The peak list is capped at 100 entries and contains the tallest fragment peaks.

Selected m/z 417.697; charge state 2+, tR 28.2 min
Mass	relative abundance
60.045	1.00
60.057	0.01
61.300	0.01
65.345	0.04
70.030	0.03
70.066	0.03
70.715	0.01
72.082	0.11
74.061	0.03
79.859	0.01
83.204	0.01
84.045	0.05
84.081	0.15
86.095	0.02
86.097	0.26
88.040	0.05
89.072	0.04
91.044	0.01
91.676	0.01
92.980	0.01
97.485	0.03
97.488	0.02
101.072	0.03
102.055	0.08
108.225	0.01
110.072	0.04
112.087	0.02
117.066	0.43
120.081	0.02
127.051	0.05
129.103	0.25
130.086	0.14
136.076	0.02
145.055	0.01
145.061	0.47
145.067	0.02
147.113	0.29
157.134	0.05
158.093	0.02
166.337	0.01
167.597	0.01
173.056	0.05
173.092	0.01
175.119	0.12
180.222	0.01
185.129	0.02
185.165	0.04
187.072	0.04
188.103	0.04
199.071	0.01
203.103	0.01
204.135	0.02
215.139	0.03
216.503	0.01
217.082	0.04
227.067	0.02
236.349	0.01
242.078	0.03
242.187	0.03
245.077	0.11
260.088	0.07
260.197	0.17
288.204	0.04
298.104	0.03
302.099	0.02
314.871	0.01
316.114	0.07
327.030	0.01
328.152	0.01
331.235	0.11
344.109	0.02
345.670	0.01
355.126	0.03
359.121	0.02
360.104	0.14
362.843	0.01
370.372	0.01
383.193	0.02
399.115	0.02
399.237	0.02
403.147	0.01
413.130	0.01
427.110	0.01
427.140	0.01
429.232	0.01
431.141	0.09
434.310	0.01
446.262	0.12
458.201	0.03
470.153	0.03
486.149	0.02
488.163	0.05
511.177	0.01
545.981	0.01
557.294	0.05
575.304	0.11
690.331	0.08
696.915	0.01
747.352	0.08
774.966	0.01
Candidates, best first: {"SGDEDALK": "confident, 99%"}
Monoisotopic mass: 833.3767 Da
Explained intensity: 77%
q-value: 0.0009
Precursor neutral mass: 833.379 Da
Ions assigned: y1 (147.11) | y2 (260.20) | y3 (331.24) | y4 (446.26) | y5 (575.30) | y6 (690.33) | y6^2 (345.67) | y7 (747.35) | b2 (145.06) | b3 (260.09) | y1-18 (129.10) | y1-17 (130.09) | y2-18 (242.19) | y4-17 (429.23) | y5-18 (557.29) | b2-18 (127.05) | b3-18 (242.08) | b5-18 (486.15) | a1 (60.05) | a2 (117.07) | int AL-28 (157.13) | int GD (173.06) | int AL (185.13) | int DA (187.07) | int DE-28 (217.08) | int DE-18 (227.07) | int DE (245.08) | int EDA-18 (298.10) | int GDE (302.10) | int EDA (316.11) | int DED (360.10) | int DEDA (431.14) | imm E-18 (84.05) | imm K-17 (84.08) | imm L/I (86.10) | imm D (88.04) | imm E (102.06)

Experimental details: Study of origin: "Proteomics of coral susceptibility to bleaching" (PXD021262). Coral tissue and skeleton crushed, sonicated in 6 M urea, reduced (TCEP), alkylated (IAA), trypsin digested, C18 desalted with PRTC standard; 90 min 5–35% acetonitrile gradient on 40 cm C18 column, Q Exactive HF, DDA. Experimental condition: organism: Montipora capitata; material: coral tissue and skeletal matrix. Digestion: trypsin. MS/MS fragmentation: HCD.